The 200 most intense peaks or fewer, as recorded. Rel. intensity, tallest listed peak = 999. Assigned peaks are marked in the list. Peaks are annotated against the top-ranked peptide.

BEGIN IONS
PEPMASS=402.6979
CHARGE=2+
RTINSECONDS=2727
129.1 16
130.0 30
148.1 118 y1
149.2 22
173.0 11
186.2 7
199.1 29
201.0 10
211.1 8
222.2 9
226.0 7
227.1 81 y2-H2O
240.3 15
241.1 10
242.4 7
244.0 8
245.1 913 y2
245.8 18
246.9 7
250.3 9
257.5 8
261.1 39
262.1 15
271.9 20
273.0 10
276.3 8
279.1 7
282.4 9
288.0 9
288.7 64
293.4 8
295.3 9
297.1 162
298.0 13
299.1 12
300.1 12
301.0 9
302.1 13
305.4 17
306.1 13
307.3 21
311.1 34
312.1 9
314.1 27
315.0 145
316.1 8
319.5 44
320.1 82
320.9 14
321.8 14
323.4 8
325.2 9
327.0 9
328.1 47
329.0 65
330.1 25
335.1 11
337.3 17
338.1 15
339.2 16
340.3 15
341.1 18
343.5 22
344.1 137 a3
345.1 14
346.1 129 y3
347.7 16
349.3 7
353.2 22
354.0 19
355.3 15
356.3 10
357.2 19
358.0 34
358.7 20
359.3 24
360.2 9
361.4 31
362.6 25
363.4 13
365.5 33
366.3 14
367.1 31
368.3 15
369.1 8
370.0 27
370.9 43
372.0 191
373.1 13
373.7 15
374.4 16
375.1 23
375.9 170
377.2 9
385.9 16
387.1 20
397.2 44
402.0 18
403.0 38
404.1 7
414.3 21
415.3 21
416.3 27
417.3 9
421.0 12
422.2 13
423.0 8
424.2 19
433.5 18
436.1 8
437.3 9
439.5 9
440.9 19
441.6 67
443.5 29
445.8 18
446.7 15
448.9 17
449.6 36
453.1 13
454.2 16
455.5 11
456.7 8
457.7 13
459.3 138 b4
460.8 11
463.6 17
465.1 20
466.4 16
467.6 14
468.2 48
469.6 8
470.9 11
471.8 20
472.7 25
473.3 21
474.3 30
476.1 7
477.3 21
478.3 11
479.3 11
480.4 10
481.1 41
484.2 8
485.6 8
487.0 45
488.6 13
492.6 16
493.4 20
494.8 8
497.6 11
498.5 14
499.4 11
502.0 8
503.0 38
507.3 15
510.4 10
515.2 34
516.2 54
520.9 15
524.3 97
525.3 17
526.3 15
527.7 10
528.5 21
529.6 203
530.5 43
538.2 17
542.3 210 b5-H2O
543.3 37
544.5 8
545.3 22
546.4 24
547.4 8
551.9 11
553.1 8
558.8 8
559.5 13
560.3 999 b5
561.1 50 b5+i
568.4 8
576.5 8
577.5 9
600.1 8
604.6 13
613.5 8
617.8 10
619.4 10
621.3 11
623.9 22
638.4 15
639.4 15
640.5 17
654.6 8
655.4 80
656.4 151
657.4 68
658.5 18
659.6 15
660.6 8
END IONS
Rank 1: KGWSTPE
Probability: 0.99
Molecular formula: C36H53N9O12
Calculated mass: 803.3814 Da
Explained intensity: 38%
Protein's organism: Schizosaccharomyces pombe
Measured neutral mass: 803.381 Da

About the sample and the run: Sample from Schizosaccharomyces pombe OY26. Digest: Glu-C. The peptide ions were fragmented by CID; the mass spectrometer was LTQ Orbitrap Elite. Low-resolution MS/MS; allow 0.5 m/z on fragment masses.